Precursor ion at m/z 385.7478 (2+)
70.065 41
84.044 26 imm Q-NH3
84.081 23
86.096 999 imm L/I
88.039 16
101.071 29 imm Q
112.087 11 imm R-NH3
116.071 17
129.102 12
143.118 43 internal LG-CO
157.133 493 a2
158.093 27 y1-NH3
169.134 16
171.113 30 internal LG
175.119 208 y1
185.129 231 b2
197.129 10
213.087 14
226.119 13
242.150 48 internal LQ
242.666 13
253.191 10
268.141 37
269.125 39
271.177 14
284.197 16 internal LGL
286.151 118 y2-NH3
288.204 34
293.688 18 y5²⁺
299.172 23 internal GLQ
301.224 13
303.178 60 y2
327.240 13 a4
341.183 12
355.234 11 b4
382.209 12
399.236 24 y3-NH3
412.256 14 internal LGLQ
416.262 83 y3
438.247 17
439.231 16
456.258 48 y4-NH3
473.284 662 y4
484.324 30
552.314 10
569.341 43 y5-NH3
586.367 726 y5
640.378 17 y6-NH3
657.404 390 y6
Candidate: LALGLQR [0.99]
PTMs: none
Formula: C34H63N11O9
Monoisotopic mass: 769.4810 Da
Precursor error: +0.0 ppm
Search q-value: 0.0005
Neutral mass: 769.481 Da

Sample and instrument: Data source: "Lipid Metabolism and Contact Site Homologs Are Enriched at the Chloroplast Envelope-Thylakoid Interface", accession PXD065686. Sample organism: Lathyrus oleraceus. Conditions of this sample: material: chloroplast membrane fraction; extract: sucrose gradient membrane fraction, in-gel tryptic digest. enzyme=trypsin. The instrument used was Orbitrap Eclipse.